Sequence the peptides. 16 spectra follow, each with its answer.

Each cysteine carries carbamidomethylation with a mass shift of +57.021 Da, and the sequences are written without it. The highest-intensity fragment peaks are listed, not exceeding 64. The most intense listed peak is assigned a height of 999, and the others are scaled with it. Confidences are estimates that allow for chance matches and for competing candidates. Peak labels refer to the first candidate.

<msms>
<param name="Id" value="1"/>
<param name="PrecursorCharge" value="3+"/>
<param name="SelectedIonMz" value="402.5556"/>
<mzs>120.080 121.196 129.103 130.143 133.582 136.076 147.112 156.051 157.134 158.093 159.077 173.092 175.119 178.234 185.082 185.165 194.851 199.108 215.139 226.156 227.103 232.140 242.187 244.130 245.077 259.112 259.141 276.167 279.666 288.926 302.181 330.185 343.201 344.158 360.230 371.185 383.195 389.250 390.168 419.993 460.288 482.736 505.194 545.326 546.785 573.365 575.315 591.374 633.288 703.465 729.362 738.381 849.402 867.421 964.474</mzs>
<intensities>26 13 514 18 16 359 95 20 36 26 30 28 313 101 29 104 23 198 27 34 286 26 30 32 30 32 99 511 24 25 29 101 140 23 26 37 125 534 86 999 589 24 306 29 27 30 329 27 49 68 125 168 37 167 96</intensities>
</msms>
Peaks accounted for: 175.119 = y1 +R; 276.167 = y2 +T; 389.250 = y3 +L; 460.288 = y4 +A; 575.315 = y5 +D; 738.381 = y6 +Y; 867.421 = y7 +E; 964.474 = y8 +P; 482.736 = y8++; 546.785 = y9++ +K; 242.187 = b2 +LK; 158.093 = y1-NH3; 259.141 = y2-NH3; 849.402 = y7-H2O; 199.108 = PE-CO internal; 215.139 = LT internal; 226.156 = KP internal; 227.103 = PE internal; 390.168 = PEY internal; 505.194 = PEYD internal; 136.076 = Y immonium
Candidate sequences: {"LKPEYDALTR": 0.99}
Modified residues: none
Mass error: -0.2 ppm
Share of listed intensity explained: 58%
Bonds covered: 9 of 9
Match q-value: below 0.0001
Measured neutral mass: 1204.645 Da

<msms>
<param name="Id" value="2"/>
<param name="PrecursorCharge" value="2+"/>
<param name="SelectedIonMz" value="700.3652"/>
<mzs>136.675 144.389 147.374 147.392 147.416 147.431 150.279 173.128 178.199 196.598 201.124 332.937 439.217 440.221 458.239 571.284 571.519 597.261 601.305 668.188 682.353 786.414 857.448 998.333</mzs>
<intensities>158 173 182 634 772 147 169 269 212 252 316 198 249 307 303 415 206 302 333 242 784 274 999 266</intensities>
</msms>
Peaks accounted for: 458.239 = y4; 786.414 = y7 +EAK; 857.448 = y8 +A; 201.124 = b2 +SL; 440.221 = y4-H2O; 173.128 = a2
Candidate sequences: {"SLENVAEAKPGER": 0.90}
Modified residues: none
Mass error: +4.0 ppm
Share of listed intensity explained: 30%
Bonds covered: 4 of 12
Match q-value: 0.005
Measured neutral mass: 1398.716 Da

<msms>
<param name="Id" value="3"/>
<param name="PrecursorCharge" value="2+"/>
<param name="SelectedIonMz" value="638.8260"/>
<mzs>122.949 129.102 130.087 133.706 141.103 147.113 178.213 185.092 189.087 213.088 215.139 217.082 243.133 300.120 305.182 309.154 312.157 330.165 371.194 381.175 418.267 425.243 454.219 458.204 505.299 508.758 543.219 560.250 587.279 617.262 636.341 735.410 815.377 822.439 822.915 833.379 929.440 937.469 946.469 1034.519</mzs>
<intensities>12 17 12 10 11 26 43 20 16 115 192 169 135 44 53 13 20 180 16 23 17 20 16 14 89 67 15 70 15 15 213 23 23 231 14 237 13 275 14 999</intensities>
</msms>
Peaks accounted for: 147.113 = y1 +K; 305.182 = y3 +SA; 418.267 = y4 +I; 505.299 = y5 +S; 636.341 = y6 +M; 735.410 = y7 +V; 822.439 = y8 +S; 937.469 = y9 +D; 1034.519 = y10 +P; 243.133 = b2 +IE; 129.102 = y1-H2O; 130.087 = y1-NH3; 508.758 = y10-H2O++; 215.139 = a2; 185.092 = PD-CO internal; 213.088 = PD internal; 300.120 = PDS internal; 617.262 = PDSVMS internal
Candidate sequences: {"IEPDSVMSISAK": 0.99}
Modified residues: none
Mass error: -0.5 ppm
Share of listed intensity explained: 73%
Bonds covered: 9 of 11
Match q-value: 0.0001
Measured neutral mass: 1275.637 Da

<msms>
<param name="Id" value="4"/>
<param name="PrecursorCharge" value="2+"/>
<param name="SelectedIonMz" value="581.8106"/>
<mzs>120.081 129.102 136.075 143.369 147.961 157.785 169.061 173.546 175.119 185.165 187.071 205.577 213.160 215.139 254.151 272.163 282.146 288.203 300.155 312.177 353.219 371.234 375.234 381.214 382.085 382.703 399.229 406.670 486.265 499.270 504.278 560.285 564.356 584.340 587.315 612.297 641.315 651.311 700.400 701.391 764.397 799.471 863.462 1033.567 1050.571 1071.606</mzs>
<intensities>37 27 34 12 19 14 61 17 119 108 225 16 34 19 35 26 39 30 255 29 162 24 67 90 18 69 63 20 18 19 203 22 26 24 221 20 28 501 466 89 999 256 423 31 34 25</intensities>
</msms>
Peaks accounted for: 175.119 = y1 +R; 288.203 = y2 +L; 375.234 = y3 +S; 504.278 = y4 +E; 651.311 = y5 +M[+15.9949]; 764.397 = y6 +L; 382.703 = y6++; 863.462 = y7 +V; 1033.567 = y9 +GL; 187.071 = b2 +EG; 300.155 = b3 +L; 399.229 = b4 +V; 486.265 = y4-H2O; 587.315 = y5-CH4SO; 700.400 = y6-CH4SO; 799.471 = y7-CH4SO; 169.061 = b2-H2O; 282.146 = b3-H2O; 381.214 = b4-H2O; 272.163 = a3; 185.165 = LV-CO internal; 213.160 = LV internal
Candidate sequences: {"EGLVLM[+15.9949]ESLR": 0.99}
Modified residues: oxidation on M6
Mass error: +0.2 ppm
Share of listed intensity explained: 85%
Bonds covered: 9 of 9
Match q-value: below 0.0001
Measured neutral mass: 1161.607 Da

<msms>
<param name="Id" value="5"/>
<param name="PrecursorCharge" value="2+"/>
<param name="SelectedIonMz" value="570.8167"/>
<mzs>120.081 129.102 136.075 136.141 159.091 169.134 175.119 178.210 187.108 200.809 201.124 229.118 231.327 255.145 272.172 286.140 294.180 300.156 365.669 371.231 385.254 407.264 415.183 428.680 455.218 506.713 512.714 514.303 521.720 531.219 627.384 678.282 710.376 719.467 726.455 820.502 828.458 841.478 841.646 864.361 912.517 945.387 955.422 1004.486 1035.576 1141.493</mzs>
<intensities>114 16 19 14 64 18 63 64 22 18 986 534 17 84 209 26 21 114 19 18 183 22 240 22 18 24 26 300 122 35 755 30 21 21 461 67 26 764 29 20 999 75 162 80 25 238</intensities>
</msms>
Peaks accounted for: 175.119 = y1 +R; 272.172 = y2 +P; 385.254 = y3 +I; 514.303 = y4 +E; 627.384 = y5 +L; 726.455 = y6 +V; 841.478 = y7 +D; 912.517 = y8 +A; 229.118 = b2 +DL; 300.156 = b3 +A; 415.183 = b4 +D; 255.145 = y2-NH3; 201.124 = a2; 286.140 = ADV internal
Candidate sequences: {"DLADVLEIPR": 0.99}
Modified residues: none
Mass error: +0.2 ppm
Share of listed intensity explained: 79%
Bonds covered: 8 of 9
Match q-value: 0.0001
Measured neutral mass: 1139.619 Da

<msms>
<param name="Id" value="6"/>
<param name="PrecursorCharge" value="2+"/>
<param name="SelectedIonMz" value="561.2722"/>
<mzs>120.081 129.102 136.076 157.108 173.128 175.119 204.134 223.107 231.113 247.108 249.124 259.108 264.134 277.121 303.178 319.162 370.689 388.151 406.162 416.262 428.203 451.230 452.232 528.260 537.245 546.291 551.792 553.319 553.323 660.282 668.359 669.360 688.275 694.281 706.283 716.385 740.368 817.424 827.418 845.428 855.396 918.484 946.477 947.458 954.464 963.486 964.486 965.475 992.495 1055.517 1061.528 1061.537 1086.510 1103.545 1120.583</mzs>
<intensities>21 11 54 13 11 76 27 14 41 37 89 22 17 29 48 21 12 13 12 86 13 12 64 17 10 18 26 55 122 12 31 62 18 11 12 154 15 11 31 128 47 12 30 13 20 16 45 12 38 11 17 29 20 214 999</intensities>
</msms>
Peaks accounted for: 175.119 = y1 +R; 303.178 = y2 +Q; 416.262 = y3 +I; 553.319 = y4 +H; 716.385 = y5 +Y; 845.428 = y6 +E; 992.495 = y7 +F; 277.121 = b2 +EF; 406.162 = b3 +E; 706.283 = b5 +YH; 157.108 = y1-H2O; 827.418 = y6-H2O; 259.108 = b2-H2O; 388.151 = b3-H2O; 688.275 = b5-H2O; 249.124 = a2; 120.081 = F immonium; 136.076 = Y immonium
Candidate sequences: {"EFEYHIQR": 0.99}
Modified residues: none
Mass error: -0.3 ppm
Share of listed intensity explained: 30%
Bonds covered: 7 of 7
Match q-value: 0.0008
Measured neutral mass: 1120.530 Da

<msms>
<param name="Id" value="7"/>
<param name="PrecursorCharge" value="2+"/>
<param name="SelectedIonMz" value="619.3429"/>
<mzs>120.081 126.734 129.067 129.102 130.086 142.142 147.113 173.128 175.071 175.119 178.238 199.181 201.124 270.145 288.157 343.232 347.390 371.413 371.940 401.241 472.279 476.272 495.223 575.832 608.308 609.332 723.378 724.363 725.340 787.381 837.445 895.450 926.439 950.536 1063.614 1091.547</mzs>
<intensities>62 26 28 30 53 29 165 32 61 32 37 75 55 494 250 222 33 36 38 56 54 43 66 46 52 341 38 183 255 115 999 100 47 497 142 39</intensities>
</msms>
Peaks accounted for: 147.113 = y1 +K; 343.232 = y3 +PV; 472.279 = y4 +E; 609.332 = y5 +H; 724.363 = y6 +D; 837.445 = y7 +L; 950.536 = y8 +I; 1063.614 = y9 +L; 575.832 = y10++ +S; 175.071 = b2 +SS; 288.157 = b3 +L; 401.241 = b4 +I; 895.450 = b8; 129.102 = y1-H2O; 130.086 = y1-NH3; 270.145 = b3-H2O; 173.128 = SL-CO internal; 201.124 = SL internal; 495.223 = LDHE internal
Candidate sequences: {"SSLILDHEPVK": 0.99}
Modified residues: none
Mass error: -0.1 ppm
Share of listed intensity explained: 80%
Bonds covered: 9 of 10
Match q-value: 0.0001
Measured neutral mass: 1236.671 Da

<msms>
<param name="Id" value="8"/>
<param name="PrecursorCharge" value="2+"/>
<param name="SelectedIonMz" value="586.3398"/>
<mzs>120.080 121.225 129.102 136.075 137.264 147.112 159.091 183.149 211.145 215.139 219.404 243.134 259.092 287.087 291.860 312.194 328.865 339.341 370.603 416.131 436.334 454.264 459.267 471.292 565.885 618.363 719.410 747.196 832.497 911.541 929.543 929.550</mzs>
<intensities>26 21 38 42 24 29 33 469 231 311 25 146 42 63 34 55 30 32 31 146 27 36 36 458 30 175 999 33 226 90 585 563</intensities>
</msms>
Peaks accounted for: 147.112 = y1 +K; 471.292 = y4 +PNL; 618.363 = y5 +F; 719.410 = y6 +T; 832.497 = y7 +I; 929.543 = y8 +P; 243.134 = b2 +LE; 129.102 = y1-H2O; 454.264 = y4-NH3; 911.541 = y8-H2O; 215.139 = a2; 312.194 = a3; 183.149 = PI-CO internal; 211.145 = PI internal; 120.080 = F immonium
Candidate sequences: {"LEPITFPNLK": 0.99}
Modified residues: none
Mass error: +0.2 ppm
Share of listed intensity explained: 76%
Bonds covered: 6 of 9
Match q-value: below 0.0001
Measured neutral mass: 1170.665 Da

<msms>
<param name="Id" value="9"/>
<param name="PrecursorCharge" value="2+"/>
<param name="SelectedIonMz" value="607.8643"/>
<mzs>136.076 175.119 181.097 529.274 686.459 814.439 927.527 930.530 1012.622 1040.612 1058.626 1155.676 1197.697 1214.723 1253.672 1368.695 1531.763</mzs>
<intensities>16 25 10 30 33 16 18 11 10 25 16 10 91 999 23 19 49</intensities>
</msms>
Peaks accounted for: 175.119 = y1 +R; 686.459 = y6; 930.530 = y8 +ED; 1058.626 = y9 +K; 529.274 = b4; 814.439 = b7 +TAI; 927.527 = b8 +L; 1040.612 = b9 +L; 1012.622 = a9; 1214.723 = parent
Candidate sequences: {"RKEDTAILLR": 0.90}
Modified residues: none
Mass error: -0.2 ppm
Share of listed intensity explained: 84%
Bonds covered: 6 of 9
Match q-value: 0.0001
Measured neutral mass: 1213.714 Da

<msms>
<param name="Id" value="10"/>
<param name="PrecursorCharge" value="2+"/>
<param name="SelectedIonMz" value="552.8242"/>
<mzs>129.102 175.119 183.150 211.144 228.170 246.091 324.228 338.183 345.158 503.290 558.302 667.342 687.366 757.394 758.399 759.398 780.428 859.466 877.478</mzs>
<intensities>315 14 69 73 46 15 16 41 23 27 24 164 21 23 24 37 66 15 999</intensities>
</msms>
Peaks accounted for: 175.119 = y1 +R; 338.183 = y2 +Y; 667.342 = y5 +ISE; 780.428 = y6 +L; 877.478 = y7 +P; 503.290 = y8++ +K; 228.170 = b2 +VK; 859.466 = y7-H2O; 211.144 = b2-NH3; 324.228 = PLI internal
Candidate sequences: {"VKPLISEYR": 0.99}
Modified residues: none
Mass error: -0.0 ppm
Share of listed intensity explained: 73%
Bonds covered: 6 of 8
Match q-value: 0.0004
Measured neutral mass: 1103.634 Da

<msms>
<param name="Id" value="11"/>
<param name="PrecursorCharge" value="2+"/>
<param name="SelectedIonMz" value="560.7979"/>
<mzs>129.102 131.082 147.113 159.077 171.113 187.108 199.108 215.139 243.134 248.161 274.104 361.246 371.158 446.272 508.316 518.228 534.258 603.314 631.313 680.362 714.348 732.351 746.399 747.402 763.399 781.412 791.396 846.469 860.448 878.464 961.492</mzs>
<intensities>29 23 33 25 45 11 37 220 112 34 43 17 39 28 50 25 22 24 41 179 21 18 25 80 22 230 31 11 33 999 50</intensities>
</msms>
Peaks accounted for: 147.113 = y1 +K; 248.161 = y2 +T; 361.246 = y3 +L; 508.316 = y4 +F; 680.362 = y6 +GD; 781.412 = y7 +T; 878.464 = y8 +P; 243.134 = b2 +LE; 129.102 = y1-H2O; 763.399 = y7-H2O; 860.448 = y8-H2O; 215.139 = a2; 131.082 = TG-CO internal; 159.077 = TG internal; 171.113 = PT-CO internal; 199.108 = PT internal; 274.104 = TGD internal; 371.158 = PTGD internal; 518.228 = PTGDF internal; 631.313 = PTGDFL internal
Candidate sequences: {"LEPTGDFLTK": 0.99}
Modified residues: none
Mass error: +0.1 ppm
Share of listed intensity explained: 87%
Bonds covered: 7 of 9
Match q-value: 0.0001
Measured neutral mass: 1119.581 Da

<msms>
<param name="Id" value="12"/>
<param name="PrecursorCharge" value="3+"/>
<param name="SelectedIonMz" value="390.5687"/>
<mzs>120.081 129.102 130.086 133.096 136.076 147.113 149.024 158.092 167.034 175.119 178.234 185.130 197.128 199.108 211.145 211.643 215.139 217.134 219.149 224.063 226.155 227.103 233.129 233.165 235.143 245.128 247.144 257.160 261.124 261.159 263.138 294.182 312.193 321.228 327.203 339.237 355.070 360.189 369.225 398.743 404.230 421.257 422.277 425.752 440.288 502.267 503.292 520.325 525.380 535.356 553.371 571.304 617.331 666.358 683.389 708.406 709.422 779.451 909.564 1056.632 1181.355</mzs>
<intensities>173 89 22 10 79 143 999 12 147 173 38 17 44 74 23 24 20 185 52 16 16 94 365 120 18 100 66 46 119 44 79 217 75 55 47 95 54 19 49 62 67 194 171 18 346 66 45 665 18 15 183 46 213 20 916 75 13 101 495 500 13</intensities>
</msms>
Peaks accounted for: 147.113 = y1 +K; 294.182 = y2 +F; 617.331 = y5 +PEP; 226.155 = b2 +KP; 339.237 = b3 +I; 440.288 = b4 +T; 553.371 = b5 +I; 129.102 = y1-H2O; 130.086 = y1-NH3; 502.267 = y4-H2O; 321.228 = b3-H2O; 422.277 = b4-H2O; 211.643 = b4-H2O++; 535.356 = b5-H2O; 503.292 = b9-H2O++; 525.380 = a5; 312.193 = PIT internal; 120.081 = F immonium
Candidate sequences: {"KPITIPEPFK": 0.99}
Modified residues: none
Mass error: -1.1 ppm
Share of listed intensity explained: 24%
Bonds covered: 6 of 9
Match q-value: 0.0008
Measured neutral mass: 1168.684 Da

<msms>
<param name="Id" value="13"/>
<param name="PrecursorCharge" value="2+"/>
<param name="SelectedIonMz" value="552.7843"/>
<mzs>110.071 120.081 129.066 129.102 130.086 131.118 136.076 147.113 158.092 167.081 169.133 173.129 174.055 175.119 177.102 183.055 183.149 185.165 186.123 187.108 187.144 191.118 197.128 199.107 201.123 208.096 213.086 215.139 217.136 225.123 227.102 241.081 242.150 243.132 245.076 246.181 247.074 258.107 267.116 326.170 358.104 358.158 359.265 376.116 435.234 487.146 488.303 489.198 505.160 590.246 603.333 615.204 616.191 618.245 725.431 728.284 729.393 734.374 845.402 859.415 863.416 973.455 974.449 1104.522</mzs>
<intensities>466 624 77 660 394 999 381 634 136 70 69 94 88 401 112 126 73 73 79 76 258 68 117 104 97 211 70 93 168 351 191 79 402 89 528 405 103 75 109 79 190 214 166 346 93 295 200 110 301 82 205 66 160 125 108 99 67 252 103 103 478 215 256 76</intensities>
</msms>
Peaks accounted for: 147.113 = y1 +K; 246.181 = y2 +V; 359.265 = y3 +I; 488.303 = y4 +E; 603.333 = y5 +D; 734.374 = y6 +M; 863.416 = y7 +E; 242.150 = b2 +LQ; 129.102 = y1-H2O; 130.086 = y1-NH3; 845.402 = y7-H2O; 974.449 = y8-NH3; 225.123 = b2-NH3; 728.284 = b6-H2O; 358.104 = EMD-H2O internal; 358.158 = DEI internal; 376.116 = EMD internal; 489.198 = MDEI internal; 505.160 = EMDE internal
Candidate sequences: {"LQEMDEIVK": 0.99}
Modified residues: none
Mass error: +0.7 ppm
Share of listed intensity explained: 43%
Bonds covered: 7 of 8
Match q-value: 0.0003
Measured neutral mass: 1103.554 Da

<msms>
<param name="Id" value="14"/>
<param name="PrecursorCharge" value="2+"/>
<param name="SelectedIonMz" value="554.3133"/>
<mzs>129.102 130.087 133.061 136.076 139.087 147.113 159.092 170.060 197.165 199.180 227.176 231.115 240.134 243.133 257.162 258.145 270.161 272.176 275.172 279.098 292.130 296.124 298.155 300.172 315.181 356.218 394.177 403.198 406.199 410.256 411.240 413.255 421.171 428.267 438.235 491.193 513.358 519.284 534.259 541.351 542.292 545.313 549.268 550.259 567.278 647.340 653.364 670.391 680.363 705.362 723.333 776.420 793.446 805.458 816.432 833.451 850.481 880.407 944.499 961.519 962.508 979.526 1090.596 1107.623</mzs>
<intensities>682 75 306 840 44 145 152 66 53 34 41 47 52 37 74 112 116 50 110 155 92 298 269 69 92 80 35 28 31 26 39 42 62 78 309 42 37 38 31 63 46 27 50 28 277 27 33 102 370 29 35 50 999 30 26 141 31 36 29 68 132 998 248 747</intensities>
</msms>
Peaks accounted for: 147.113 = y1 +K; 275.172 = y2 +Q; 438.235 = y3 +Y; 567.278 = y4 +E; 680.363 = y5 +I; 793.446 = y6 +L; 979.526 = y7 +W; 315.181 = b2 +KW; 428.267 = b3 +L; 541.351 = b4 +I; 670.391 = b5 +E; 833.451 = b6 +Y; 961.519 = b7 +Q; 129.102 = y1-H2O; 130.087 = y1-NH3; 257.162 = y2-H2O; 258.145 = y2-NH3; 549.268 = y4-H2O; 776.420 = y6-NH3; 962.508 = y7-NH3; 298.155 = b2-NH3; 410.256 = b3-H2O; 411.240 = b3-NH3; 653.364 = b5-NH3; 816.432 = b6-NH3; 513.358 = a4; 805.458 = a6; 545.313 = parent-H2O++; 1107.623 = parent; 199.180 = LI-CO internal; 227.176 = LI internal; 243.133 = IE internal; 272.176 = WL-CO internal; 292.130 = YQ internal; 300.172 = WL internal; 356.218 = LIE internal; 406.199 = IEY internal; 413.255 = WLI internal; 421.171 = EYQ internal; 519.284 = LIEY internal; 534.259 = IEYQ internal; 136.076 = Y immonium; 159.092 = W immonium
Candidate sequences: {"KWLIEYQK": 0.99}
Modified residues: none
Mass error: -0.3 ppm
Share of listed intensity explained: 82%
Bonds covered: 7 of 7
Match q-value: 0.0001
Measured neutral mass: 1106.612 Da

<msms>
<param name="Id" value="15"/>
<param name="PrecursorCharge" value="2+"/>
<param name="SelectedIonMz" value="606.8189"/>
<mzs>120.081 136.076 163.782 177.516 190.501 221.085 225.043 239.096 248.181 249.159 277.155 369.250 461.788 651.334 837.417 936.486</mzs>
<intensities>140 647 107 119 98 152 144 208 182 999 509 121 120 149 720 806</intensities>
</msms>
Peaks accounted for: 651.334 = y5; 837.417 = y6 +W; 936.486 = y7 +V; 277.155 = b2 +LY; 249.159 = a2; 120.081 = F immonium; 136.076 = Y immonium
Candidate sequences: {"LYVWEDLFK": 0.90}
Modified residues: none
Mass error: +0.5 ppm
Share of listed intensity explained: 76%
Bonds covered: 3 of 8
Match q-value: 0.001
Measured neutral mass: 1211.623 Da

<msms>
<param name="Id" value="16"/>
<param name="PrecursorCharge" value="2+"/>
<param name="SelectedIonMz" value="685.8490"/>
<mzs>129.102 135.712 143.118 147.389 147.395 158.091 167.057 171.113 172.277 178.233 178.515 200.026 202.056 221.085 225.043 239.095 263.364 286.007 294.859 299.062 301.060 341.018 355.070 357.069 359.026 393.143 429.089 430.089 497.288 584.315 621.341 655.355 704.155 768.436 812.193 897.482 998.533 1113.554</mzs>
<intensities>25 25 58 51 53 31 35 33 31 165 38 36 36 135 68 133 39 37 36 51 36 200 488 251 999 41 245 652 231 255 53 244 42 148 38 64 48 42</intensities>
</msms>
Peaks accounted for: 497.288 = y4; 584.315 = y5 +S; 655.355 = y6 +A; 768.436 = y7 +L; 897.482 = y8 +E; 998.533 = y9 +T; 1113.554 = y10 +D; 171.113 = b2 +GL; 158.091 = y1-NH3; 143.118 = a2
Candidate sequences: {"GLSDTELASPPQR": 0.99}
Modified residues: none
Mass error: -0.2 ppm
Share of listed intensity explained: 22%
Bonds covered: 8 of 12
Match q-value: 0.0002
Measured neutral mass: 1369.683 Da

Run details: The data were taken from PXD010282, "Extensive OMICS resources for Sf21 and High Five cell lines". The study's record names Spodoptera frugiperda and Trichoplusia ni. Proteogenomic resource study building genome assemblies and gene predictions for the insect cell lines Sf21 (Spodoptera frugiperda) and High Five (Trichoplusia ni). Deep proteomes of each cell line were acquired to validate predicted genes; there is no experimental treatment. Proteins were cut into peptides with trypsin. Fragment m/z values are singly charged equivalents where a charge could be assigned, and as recorded otherwise.